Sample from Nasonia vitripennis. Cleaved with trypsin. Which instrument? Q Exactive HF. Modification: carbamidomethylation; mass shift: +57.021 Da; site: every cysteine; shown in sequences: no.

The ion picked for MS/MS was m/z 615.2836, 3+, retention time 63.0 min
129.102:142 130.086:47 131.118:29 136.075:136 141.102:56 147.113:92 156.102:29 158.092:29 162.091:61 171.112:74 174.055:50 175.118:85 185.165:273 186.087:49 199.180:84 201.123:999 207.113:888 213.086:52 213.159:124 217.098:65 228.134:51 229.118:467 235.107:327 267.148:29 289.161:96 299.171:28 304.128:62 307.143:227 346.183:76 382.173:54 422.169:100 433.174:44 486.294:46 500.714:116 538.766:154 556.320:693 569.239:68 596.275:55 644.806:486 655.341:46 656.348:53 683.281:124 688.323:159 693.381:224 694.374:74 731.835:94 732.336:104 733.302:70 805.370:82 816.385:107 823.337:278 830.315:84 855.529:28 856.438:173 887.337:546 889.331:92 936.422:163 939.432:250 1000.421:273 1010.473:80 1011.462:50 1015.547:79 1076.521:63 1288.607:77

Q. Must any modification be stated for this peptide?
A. No, nothing to report.

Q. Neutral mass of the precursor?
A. The calculation (m/z − 1.00728) × 3 returns 1842.829 Da.

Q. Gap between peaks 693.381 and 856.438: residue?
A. The residue matching the gap of 163.057 is tyrosine (Y), residue mass 163.063.

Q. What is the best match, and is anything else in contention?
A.
1) SFFSSPDGYYHPLGGGR: confident, 99%

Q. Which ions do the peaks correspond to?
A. {"136.075": "imm Y", "158.092": "y1-NH3", "171.112": "internal-LG", "175.118": "y1", "207.113": "a2", "213.086": "internal-PD", "217.098": "b2-H2O", "228.134": "internal-LGG", "235.107": "b2", "289.161": "y3", "346.183": "y4", "382.173": "b3", "433.174": "internal-PDGY", "538.766": "y10(2+)", "556.320": "y6", "596.275": "y11(2+)", "644.806": "y12(2+)", "688.323": "y13(2+)", "693.381": "y7", "731.835": "y14(2+)", "732.336": "y14(2+)+i", "805.370": "y15(2+)", "856.438": "y8", "1076.521": "y10", "1288.607": "y12"}
Looks chimeric with: DILGM[Oxidation]NFDCK (2+, m/z 614.77): y1 147.113, b2 229.118, y2 307.143, y3 422.169, y4 569.239, y5 683.281, y6 830.315, y7 887.337, y8 1000.421